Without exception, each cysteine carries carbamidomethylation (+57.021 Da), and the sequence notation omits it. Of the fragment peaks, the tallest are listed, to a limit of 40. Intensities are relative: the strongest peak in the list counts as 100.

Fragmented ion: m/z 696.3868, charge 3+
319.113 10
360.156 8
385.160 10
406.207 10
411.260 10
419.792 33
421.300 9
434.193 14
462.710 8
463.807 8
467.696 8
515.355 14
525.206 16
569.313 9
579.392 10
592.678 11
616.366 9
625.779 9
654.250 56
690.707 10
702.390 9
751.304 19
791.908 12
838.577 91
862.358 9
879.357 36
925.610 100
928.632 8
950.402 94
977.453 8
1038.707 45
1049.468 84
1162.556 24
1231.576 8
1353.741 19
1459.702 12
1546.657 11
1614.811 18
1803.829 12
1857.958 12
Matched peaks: 515.355 [y5+] | 838.577 [y8+ +PLI] | 419.792 [y8++] | 925.610 [y9+ +S] | 1038.707 [y10+ +L] | 525.206 [b5+] | 654.250 [b6+ +E] | 751.304 [b7+ +P] | 879.357 [b8+ +Q] | 950.402 [b9+ +A] | 1049.468 [b10+ +V] | 1162.556 [b11+ +L] | 1459.702 [b14+ +SPL] | 319.113 [b6-NH3++] | 1231.576 [b12-H2O+] | 690.707 [prec-NH3+++] | 411.260 [LSPL internal]
Possible identities:
1. SGHDQEPQAVLSPLIAIALK: near certain, 99%
Elemental formula: C93H155N25O29; Theoretical neutral mass: 2086.1423 Da; Precursor mass error: -1.8 ppm; Bonds covered: 10 of 19; Species: Homo sapiens; Neutral mass: 2086.139 Da; Residues the ladder does not order: S1-Q5, P13-L14, A16-K20

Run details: Species: Homo sapiens. Peptides were produced with trypsin as the protease. Instrument of acquisition: timsTOF Pro. Fragments with a clear isotope pattern were recalculated as singly charged ions.